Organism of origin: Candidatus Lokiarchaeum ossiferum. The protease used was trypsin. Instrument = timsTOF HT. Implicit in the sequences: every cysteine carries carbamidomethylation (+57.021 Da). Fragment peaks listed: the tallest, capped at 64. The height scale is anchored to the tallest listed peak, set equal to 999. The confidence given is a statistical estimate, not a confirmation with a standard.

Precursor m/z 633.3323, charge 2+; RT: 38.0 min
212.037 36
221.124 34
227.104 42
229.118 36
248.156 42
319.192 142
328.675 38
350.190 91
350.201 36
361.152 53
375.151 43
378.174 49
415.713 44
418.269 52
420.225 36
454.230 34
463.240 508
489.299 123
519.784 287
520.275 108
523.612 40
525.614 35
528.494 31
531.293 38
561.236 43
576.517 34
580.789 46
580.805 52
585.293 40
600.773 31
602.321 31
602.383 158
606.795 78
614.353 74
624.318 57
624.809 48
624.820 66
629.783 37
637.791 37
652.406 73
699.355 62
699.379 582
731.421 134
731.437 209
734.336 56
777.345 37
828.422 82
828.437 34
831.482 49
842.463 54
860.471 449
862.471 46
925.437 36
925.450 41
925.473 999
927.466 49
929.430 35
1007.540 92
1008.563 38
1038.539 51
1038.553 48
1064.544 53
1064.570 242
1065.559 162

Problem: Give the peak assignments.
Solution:
248.156 → y2
319.192 → y3
418.269 → y4
489.299 → y5
580.805 → y11-H2O^2+
602.383 → y6
624.318 → precursor-H2O^2+
624.809 → precursor-NH3^2+
624.820 → precursor-H2O^2+ isotope
731.437 → y7
777.345 → b7
842.463 → y8-H2O
860.471 → y8
929.430 → b9-H2O
1007.540 → y9
1064.570 → y10

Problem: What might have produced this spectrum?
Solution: SNGFEEIAVATK
Assignment confidence: probable

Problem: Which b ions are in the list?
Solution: b7.

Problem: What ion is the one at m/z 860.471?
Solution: mz=860.471; ion=y8; description=the last 8 residues (EEIAVATK), charge 1+

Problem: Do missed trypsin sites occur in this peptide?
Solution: Missed cleavages: none.